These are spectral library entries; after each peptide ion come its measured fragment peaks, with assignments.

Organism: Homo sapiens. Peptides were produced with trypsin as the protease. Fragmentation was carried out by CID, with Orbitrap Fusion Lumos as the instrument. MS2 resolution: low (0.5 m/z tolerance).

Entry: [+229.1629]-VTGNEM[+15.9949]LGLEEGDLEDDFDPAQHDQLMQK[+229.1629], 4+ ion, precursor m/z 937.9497
504.4 ... 19 = y2
524.5 ... 24 = b8 2+
635.5 ... 24 = y3
645.6 ... 18
713.3 ... 71 = y10 2+ or b5-NH3
730.5 ... 18 = b5 or y4-H2O
766.0 ... 27
770.8 ... 42
822.6 ... 35
827.5 ... 17
844.1 ... 24
851.2 ... 60
877.5 ... 20 = b6
881.5 ... 20
901.8 ... 41 = y21 3+ or y13 2+
902.7 ... 19
920.9 ... 21 = y22 3+
958.9 ... 20 = y14 2+
959.7 ... 57
976.2 ... 28
990.6 ... 20 = b7
991.6 ... 21 = y6
1023.8 ... 72 = y15 2+
1024.5 ... 45
1039.4 ... 100
1047.6 ... 17 = b8
1048.6 ... 23
1049.7 ... 88
1080.4 ... 21 = y16 2+
1138.3 ... 25
1160.7 ... 34 = b9
1161.7 ... 29 = b9 M+1
1166.4 ... 49 = y18 2+
1167.2 ... 40
1231.1 ... 34
1276.3 ... 19
1289.8 ... 20 = b10
1290.7 ... 20 = b10 M+1
1295.4 ... 23 = y20 2+
1296.1 ... 23
Probability: 99%

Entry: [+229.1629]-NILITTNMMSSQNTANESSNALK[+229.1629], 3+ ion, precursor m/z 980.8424
376.3 ... 39 = y1
489.4 ... 27 = y2
560.5 ... 13 = y3
565.9 ... 11 = b8 2+
570.5 ... 16 = b3
674.6 ... 15 = y4
683.5 ... 49 = b4
761.6 ... 22 = y5
784.6 ... 9 = b5
831.7 ... 9
839.5 ... 11 = b13 2+
840.5 ... 7
848.6 ... 39 = y6
881.1 ... 13 = b14-H2O 2+
885.7 ... 10 = b6
890.1 ... 27 = b14 2+
916.6 ... 22 = b15-H2O 2+
937.9 ... 8
959.7 ... 12 = y7-H2O
960.5 ... 7
963.2 ... 15
969.3 ... 20
999.7 ... 10 = b7
1047.2 ... 50 = b17 2+
1081.9 ... 8 = b18-H2O 2+
1091.6 ... 29 = y8
1130.7 ... 16 = b8
1162.7 ... 18 = y9
1182.1 ... 7 = b20-H2O 2+
1217.9 ... 21 = b21-H2O 2+
1226.8 ... 100 = b21 2+
1261.8 ... 34 = b9
1263.7 ... 13 = y10
1274.4 ... 23 = b22-H2O 2+
1283.2 ... 50 = b22 2+
1348.8 ... 18 = b10
1377.8 ... 9 = y11
1435.7 ... 10 = b11
1563.9 ... 15 = b12
1677.9 ... 7 = b13
Probability: 99%

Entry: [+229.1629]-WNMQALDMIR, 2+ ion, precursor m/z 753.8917
376.3 ... 29
419.3 ... 59 = y3
491.3 ... 14
570.4 ... 11
620.4 ... 13
660.3 ... 14
661.3 ... 27 = b3
691.4 ... 13
702.3 ... 18
703.4 ... 16
727.1 ... 13
731.3 ... 18
732.8 ... 19
733.5 ... 12
736.1 ... 57
737.2 ... 17
739.0 ... 20
742.2 ... 24
743.9 ... 12
745.0 ... 51 = prec-H2O 2+
789.5 ... 18 = b4
805.5 ... 13
846.5 ... 21 = y7
847.5 ... 17
860.4 ... 22 = b5
886.3 ... 14
887.5 ... 12
905.0 ... 11
971.5 ... 20
973.5 ... 11 = b6
1016.4 ... 13
1088.6 ... 100 = b7
1091.6 ... 36 = y9
1219.6 ... 19 = b8
1277.7 ... 14
1332.7 ... 16 = b9
1348.8 ... 23
1349.7 ... 17
1351.7 ... 12
1352.7 ... 14
Probability: 99%